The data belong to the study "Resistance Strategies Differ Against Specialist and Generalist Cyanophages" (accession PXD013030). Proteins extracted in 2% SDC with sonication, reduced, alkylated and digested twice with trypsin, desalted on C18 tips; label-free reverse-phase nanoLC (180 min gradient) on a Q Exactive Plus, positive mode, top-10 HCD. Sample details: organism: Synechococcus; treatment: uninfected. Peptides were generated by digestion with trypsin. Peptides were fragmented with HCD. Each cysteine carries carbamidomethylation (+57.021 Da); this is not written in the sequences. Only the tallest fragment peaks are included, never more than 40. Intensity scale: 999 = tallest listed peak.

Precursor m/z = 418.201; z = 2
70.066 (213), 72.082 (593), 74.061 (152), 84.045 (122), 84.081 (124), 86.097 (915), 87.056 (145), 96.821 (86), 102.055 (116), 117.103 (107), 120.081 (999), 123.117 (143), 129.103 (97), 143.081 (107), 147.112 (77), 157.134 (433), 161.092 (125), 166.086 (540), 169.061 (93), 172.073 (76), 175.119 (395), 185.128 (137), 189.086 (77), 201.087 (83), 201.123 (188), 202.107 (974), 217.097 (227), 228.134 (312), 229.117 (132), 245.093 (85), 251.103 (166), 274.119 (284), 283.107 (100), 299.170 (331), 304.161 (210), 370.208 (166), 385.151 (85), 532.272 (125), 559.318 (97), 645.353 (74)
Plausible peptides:
1. VQAAEGNF (95%)
Formula: C36H54N10O13; Monoisotopic mass: 834.3872 Da
Annotation:
70.066 213 ?
72.082 593 V immonium
74.061 152 ?
84.045 122 E-H2O immonium
84.081 124 ?
86.097 915 ?
87.056 145 N immonium
96.821 86 ?
102.055 116 E immonium
117.103 107 ?
120.081 999 F immonium
123.117 143 ?
129.103 97 ?
143.081 107 ?
147.112 77 ?
157.134 433 ?
161.092 125 ?
166.086 540 y1
169.061 93 ?
172.073 76 ?
175.119 395 ?
185.128 137 ?
189.086 77 ?
201.087 83 ?
201.123 188 ?
202.107 974 ?
217.097 227 ?
228.134 312 b2
229.117 132 ?
245.093 85 ?
251.103 166 ?
274.119 284 ?
283.107 100 ?
299.170 331 b3
304.161 210 ?
370.208 166 b4
385.151 85 ?
532.272 125 ?
559.318 97 ?
645.353 74 ?